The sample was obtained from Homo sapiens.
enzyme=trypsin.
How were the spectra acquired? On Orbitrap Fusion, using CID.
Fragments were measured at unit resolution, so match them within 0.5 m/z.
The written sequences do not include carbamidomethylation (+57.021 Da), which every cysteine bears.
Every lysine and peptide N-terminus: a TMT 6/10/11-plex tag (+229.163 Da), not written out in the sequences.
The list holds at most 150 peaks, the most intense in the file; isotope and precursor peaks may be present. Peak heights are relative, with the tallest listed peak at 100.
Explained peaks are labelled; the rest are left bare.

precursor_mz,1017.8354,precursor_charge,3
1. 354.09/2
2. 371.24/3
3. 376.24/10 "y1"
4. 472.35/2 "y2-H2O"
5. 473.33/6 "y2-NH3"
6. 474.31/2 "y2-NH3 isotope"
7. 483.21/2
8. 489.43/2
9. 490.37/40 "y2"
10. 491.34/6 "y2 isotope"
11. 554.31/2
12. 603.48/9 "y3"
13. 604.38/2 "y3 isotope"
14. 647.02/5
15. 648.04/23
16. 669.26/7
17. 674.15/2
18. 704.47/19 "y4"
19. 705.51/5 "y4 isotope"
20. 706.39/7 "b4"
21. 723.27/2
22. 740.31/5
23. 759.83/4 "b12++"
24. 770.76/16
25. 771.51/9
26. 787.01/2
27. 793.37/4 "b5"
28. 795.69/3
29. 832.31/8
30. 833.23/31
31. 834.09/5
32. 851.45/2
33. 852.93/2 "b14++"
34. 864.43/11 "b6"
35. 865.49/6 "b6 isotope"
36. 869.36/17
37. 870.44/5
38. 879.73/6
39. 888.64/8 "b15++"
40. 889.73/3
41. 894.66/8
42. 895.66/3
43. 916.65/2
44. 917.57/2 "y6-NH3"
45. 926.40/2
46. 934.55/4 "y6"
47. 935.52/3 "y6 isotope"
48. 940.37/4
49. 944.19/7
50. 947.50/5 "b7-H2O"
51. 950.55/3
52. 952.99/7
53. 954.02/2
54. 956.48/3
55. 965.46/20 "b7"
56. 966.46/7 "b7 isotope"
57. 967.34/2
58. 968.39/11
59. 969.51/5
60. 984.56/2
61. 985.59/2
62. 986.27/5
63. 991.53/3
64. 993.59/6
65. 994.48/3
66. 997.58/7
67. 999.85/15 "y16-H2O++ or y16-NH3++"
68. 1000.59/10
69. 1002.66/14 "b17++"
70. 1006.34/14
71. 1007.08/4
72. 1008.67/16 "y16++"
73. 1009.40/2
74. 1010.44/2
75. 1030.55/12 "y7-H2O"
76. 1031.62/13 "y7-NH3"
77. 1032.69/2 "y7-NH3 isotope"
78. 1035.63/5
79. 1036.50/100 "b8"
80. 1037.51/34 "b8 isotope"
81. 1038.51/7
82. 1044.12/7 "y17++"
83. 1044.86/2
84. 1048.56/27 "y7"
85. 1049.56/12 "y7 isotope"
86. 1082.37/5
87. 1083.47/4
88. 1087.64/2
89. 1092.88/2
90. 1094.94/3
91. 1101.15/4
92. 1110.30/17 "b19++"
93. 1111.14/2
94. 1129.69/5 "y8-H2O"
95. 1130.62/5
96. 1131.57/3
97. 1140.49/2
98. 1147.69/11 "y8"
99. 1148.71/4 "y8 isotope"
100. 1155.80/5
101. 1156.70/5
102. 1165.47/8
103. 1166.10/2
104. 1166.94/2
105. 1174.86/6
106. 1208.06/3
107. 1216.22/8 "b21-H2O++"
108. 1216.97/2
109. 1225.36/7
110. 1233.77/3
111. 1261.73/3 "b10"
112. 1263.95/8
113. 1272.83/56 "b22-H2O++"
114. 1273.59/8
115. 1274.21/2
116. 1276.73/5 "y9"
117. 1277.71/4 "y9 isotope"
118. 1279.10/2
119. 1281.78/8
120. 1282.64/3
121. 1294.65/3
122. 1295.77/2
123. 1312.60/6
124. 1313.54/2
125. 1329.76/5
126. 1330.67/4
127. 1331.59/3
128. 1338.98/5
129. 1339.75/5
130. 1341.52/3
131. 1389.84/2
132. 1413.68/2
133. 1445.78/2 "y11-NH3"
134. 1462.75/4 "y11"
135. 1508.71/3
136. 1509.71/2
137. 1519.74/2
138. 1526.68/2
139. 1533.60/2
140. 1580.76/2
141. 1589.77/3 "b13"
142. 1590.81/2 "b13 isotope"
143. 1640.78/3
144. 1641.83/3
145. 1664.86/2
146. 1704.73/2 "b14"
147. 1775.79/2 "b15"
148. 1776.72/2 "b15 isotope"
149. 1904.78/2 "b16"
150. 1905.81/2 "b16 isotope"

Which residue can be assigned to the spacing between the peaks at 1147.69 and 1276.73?
The step is 129.04; glutamate (E) has residue mass 129.04 and matches it.

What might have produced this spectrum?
{"SCTQSATAPQQEADAEVNTETLNK": "99%"}

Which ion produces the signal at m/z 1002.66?
The signal at m/z 1002.66 corresponds to b17++, namely the first 17 residues (SCTQSATAPQQEADAEV), charge 2+.

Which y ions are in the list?
y1, y2, y3, y4, y6, y7, y8, y9, y11, y16 and y17.

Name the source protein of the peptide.
MYND-type zinc finger-containing chromatin reader ZMYND8 (ZMYND8, Q9ULU4), residues 1061 to 1084.

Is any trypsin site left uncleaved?
No missed cleavages.